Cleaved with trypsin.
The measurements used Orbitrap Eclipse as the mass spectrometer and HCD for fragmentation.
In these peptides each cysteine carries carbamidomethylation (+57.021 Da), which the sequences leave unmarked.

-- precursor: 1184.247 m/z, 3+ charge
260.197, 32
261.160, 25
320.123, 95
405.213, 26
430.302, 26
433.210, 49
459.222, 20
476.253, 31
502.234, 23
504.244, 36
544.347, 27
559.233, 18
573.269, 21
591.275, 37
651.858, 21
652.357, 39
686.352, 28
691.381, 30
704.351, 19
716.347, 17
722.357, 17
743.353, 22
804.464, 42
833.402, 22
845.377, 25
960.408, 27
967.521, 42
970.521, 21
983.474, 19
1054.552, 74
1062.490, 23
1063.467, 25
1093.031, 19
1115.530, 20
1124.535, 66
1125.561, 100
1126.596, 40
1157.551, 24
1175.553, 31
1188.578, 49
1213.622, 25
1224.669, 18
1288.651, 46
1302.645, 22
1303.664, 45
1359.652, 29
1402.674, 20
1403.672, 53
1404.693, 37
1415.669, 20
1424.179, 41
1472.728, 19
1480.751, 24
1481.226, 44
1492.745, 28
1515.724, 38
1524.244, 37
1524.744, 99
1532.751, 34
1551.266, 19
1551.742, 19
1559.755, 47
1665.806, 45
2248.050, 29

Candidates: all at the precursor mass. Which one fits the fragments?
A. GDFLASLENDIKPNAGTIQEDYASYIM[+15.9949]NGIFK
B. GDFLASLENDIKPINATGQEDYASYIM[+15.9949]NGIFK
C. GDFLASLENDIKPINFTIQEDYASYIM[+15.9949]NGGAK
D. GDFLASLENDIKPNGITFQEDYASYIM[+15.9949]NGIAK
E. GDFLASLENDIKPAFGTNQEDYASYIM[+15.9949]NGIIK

E = GDFLASLENDIKPAFGTNQEDYASYIM[+15.9949]NGIIK. Matched fragment ions of the b and y series: 18 for A, 17 for B, 17 for C, 17 for D and 27 for E.

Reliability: 90%
Fragment matches:
y27++ 13C: 1524.744
b3: 320.123
y9: 1054.552
y20++: 1124.535
y12: 1403.672
y21++: 1188.578
b4: 433.210
y28++: 1559.755
y11: 1288.651
b12: 1303.664
y7: 804.464
y8: 967.521
y25++: 1424.179
y13-NH3: 1515.724
b6: 591.275
y27++: 1524.244
b5: 504.244
y13: 1532.751
y2: 260.197
a5: 476.253
b11: 1175.553
y6: 691.381
y24++: 1359.652
y20: 2248.050
b7-H2O: 686.352
y5: 544.347
y4: 430.302
a4: 405.213
internal-FL: 261.160
b11-H2O: 1157.551
b10: 1062.490
y23++: 1302.645
b8: 833.402
b6-H2O: 573.269
y25-NH3++: 1415.669
y20-H2O++: 1115.530
b7: 704.351
y28-NH3++: 1551.266